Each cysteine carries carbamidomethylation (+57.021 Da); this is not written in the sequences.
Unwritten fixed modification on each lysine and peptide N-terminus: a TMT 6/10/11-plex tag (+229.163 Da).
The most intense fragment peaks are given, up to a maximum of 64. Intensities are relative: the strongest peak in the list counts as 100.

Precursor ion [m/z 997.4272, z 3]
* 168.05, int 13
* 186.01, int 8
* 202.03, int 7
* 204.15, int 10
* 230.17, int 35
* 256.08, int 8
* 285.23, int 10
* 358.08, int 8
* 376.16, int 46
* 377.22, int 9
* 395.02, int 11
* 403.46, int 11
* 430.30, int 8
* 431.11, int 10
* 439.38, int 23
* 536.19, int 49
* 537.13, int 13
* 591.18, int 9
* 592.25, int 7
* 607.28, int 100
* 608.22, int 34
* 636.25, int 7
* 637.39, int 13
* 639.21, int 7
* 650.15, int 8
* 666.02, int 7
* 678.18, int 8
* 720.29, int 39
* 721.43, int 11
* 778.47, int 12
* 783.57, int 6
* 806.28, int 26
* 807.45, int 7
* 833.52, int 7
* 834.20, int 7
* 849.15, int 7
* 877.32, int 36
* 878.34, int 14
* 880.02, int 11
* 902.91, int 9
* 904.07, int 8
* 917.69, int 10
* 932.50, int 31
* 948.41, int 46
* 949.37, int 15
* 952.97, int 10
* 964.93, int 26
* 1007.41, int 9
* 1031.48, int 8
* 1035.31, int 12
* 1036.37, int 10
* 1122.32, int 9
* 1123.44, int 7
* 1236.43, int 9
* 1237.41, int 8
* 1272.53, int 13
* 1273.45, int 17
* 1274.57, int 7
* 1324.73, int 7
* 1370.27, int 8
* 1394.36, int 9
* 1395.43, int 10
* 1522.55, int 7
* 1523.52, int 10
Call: GGSCSQAASSNSAQGS(ph)DES(ph)LIACK
Assignment confidence: tentative, 55%
Alternatives: GGSCSQAASSNS(ph)AQGSDES(ph)LIACK - doubtful, 20%; GGSCSQAASSNS(ph)AQGS(ph)DESLIACK - doubtful, 10%
Precursor neutral mass: 2989.260 Da
Peak annotations for the leading candidate: 607.28 y(3); 536.19 y(2); 376.16 y(1); 948.41 b(8); 720.29 y(4); 877.32 b(7); 608.22 y(3)+i; 964.93 prec-98^3; 806.28 b(6); 949.37 b(8)+i; 878.34 b(7)+i; 537.13 y(2)+i; 1035.31 b(9); 721.43 y(4)+i; 431.11 b(3); 591.18 b(4); 1236.43 b(11); 1007.41 a(9); 377.22 y(1)+i; 1122.32 b(10); 358.08 y(1)-18; 678.18 b(5); 1237.41 b(11)+i; 1031.48 y(7)-98; 650.15 a(5); 807.45 b(6)+i; 1522.55 b(14); 1123.44 b(10)+i; 834.20 y(12)^2; 833.52 y(5)

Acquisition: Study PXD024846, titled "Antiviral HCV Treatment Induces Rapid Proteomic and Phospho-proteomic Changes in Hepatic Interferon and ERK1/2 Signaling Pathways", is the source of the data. Organism(s): Homo sapiens. Sample details: material: liver biopsy; clinical group: chronic hepatitis C virus infection; treatment: before and after direct-acting antiviral therapy mixed in TMT plex. Instrument of acquisition: Orbitrap Fusion. Fragment m/z values are accurate only to about 0.5.